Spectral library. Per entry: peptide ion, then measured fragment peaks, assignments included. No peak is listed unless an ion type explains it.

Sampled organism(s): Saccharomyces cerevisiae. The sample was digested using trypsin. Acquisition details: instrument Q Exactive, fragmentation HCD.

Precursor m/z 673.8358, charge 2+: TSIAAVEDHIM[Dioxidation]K
102.056	7	E immonium
110.072	24	H immonium
129.102	19	y1-H2O
130.086	8	y1-NH3
147.113	24	y1
161.093	19	a2
171.077	7	b2-H2O
189.087	32	b2
256.167	9	IAA internal
272.163	6	SIA internal
284.160	60	b3-H2O
302.171	31	b3
310.143	17	y2
344.143	6	VED internal
355.197	6	b4-H2O
373.211	17	b4
423.227	8	y3
426.234	14	b5-H2O
444.245	10	b5
481.205	5	VEDH internal
487.737	5	y8^2+
523.250	14	y9^2+
525.305	5	b6-H2O
543.310	5	b6
560.287	21	y4
579.797	19	y10^2+
665.322	10	prec-NH3^2+
786.344	8	y6-H2O
804.354	43	y6
903.425	57	y7
956.445	5	y8-H2O
974.462	79	y8
1045.500	100	y9
1158.576	14	y10
Probability: 0.90

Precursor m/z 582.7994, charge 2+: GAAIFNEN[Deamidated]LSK
84.045	10	E-H2O immonium
84.082	11	K-NH3 immonium
86.097	100	L/I immonium
87.056	5	N immonium
101.072	16	a2
102.056	14	E immonium
120.081	33	F immonium
129.066	22	b2
129.103	23	y1-H2O
130.087	6	y1-NH3
147.113	14	y1
200.103	34	b3
234.145	10	y2
285.192	7	a4
313.186	5	b4
347.229	8	y3
462.256	6	y4
705.345	14	y6
852.413	39	y7
965.491	7	y8
1036.532	5	y9
Probability: 0.95

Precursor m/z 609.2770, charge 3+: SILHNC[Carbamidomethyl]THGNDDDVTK
129.102	40	y1-H2O
130.086	15	y1-NH3
147.113	30	y1
173.129	100	a2
201.124	49	b2
223.155	8	LH-CO internal
230.150	6	y2-H2O
248.161	43	y2
251.150	20	LH internal
314.207	8	b3
347.229	16	y3
451.264	6	b4
462.259	8	y4
482.229	5	b8^2+
500.719	6	y9^2+
504.877	51	y13^3+
542.572	59	y14^3+
542.906	69	y14^3+ iso1
577.285	8	y5
603.604	9	prec-NH3^3+
625.269	11	b11^2+
631.254	7	y11^2+
679.765	6	y12-NH3^2+
682.787	6	b12^2+
688.281	39	y12^2+
731.794	9	b13-NH3^2+
740.300	51	b13^2+
756.811	49	y13^2+
789.835	11	b14^2+
804.841	5	y14-NH3^2+
813.353	55	y14^2+
826.385	7	b7
863.376	34	y8
1375.545	5	y12
Probability: 0.99